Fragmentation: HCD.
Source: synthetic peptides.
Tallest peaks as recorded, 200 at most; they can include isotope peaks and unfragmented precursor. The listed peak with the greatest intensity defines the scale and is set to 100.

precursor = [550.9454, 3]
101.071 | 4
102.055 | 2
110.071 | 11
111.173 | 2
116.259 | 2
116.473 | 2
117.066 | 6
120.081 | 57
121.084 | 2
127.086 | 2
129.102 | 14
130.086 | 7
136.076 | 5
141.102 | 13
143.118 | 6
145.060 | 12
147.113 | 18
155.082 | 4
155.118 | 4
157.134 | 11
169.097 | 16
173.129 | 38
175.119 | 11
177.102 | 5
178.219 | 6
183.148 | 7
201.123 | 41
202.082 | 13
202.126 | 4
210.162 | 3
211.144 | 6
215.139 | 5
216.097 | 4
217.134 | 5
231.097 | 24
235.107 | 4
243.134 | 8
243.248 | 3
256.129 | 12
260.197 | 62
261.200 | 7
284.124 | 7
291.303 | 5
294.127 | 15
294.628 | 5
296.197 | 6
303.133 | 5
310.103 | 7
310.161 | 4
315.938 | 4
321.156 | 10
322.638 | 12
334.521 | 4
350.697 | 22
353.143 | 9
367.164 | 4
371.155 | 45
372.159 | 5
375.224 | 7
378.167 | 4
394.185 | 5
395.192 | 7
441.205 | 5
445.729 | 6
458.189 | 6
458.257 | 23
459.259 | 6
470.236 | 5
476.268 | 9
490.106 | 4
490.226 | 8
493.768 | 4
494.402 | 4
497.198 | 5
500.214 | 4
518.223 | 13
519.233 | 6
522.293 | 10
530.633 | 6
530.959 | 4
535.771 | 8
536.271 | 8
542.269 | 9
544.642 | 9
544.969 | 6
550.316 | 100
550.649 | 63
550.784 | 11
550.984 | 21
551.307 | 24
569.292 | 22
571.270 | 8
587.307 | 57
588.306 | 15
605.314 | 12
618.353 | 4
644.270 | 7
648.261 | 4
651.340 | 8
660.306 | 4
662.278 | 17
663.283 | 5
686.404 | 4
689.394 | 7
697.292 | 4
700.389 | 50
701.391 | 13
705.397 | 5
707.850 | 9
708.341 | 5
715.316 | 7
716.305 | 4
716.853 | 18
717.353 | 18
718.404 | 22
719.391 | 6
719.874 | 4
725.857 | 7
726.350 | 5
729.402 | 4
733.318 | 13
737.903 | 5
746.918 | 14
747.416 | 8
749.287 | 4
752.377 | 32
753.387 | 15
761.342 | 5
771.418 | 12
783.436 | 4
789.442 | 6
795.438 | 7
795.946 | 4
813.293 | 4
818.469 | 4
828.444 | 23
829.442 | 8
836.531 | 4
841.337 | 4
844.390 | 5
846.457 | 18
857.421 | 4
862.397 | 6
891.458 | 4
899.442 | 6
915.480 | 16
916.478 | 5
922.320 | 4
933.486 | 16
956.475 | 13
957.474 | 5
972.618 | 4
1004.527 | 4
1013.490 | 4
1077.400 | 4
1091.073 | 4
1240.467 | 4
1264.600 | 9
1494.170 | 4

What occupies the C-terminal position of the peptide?
Lysine, K.

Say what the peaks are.
147.113 is y1+ | 260.197 is y2+ | 375.224 is y3+ | 476.268 is y4+ | 605.314 is y5+ | 718.404 is y6+ | 789.442 is y7+ | 846.457 is y8+ | 933.486 is y9+ | 725.857 is y14++ | 201.123 is b2+ | 571.270 is b6+ | 862.397 is b9+ | 129.102 is y1-H2O+ | 130.086 is y1-NH3+ | 458.257 is y4-H2O+ | 587.307 is y5-H2O+ | 700.389 is y6-H2O+ | 350.697 is y6-H2O++ | 771.418 is y7-H2O+ | 828.444 is y8-H2O+ | 915.480 is y9-H2O+ | 1264.600 is y12-H2O+ | 716.853 is y14-H2O++ | 844.390 is b9-H2O+ | 173.129 is a2+ | 117.066 is internal-SG-CO | 141.102 is internal-PA-CO | 145.060 is internal-SG | 169.097 is internal-PA | 215.139 is internal-LE-CO | 216.097 is internal-SGA | 231.097 is internal-ET | 235.107 is internal-FS | 243.134 is internal-LE | 256.129 is internal-SPA | 371.155 is internal-PASD | 518.223 is internal-PASDF | 102.055 is imm E | 120.081 is imm F | 121.084 is imm F iso1 | 202.126 is b2+ iso1 | 261.200 is y2+ iso1 | 372.159 is internal-PASD iso1 | 459.259 is y4-H2O+ iso1 | 588.306 is y5-H2O+ iso1 | 701.391 is y6-H2O+ iso1 | 717.353 is y14-H2O++ iso1 | 829.442 is y8-H2O+ iso1 | 916.478 is y9-H2O+ iso1

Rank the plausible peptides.
1. LSPASDFSGALETDLK 99%

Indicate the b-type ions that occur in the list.
b2, b6 and b9.

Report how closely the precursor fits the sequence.
m/z calculated: 550.9456. Resulting error: -0.3 ppm.